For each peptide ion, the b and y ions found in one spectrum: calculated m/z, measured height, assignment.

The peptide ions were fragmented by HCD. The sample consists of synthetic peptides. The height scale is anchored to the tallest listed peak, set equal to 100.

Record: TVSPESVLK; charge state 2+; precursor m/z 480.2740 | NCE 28
147.113 3 y1
201.123 33 b2
260.197 3 y2
288.155 6 b3
336.700 10 y6(2+)
359.265 1 y3
380.216 10 y7(2+)
385.208 1 b4
446.297 4 y4
575.340 4 y5
672.393 25 y6
759.425 100 y7
858.493 2 y8

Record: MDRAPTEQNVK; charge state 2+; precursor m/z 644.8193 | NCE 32
147.113 60 y1
246.181 30 y2
247.075 6 b2
360.224 19 y3
401.182 8 b7(2+)
403.176 21 b3
465.211 37 b8(2+)
474.213 20 b4
488.283 14 y4
521.786 51 y9(2+)
571.266 3 b5
571.767 15 b10(2+)
579.299 3 y10(2+)
617.325 5 y5
672.313 19 b6
718.373 3 y6
801.356 64 b7
815.426 19 y7
886.463 13 y8
929.415 58 b8
1043.458 100 b9
1142.526 35 b10
1157.591 2 y10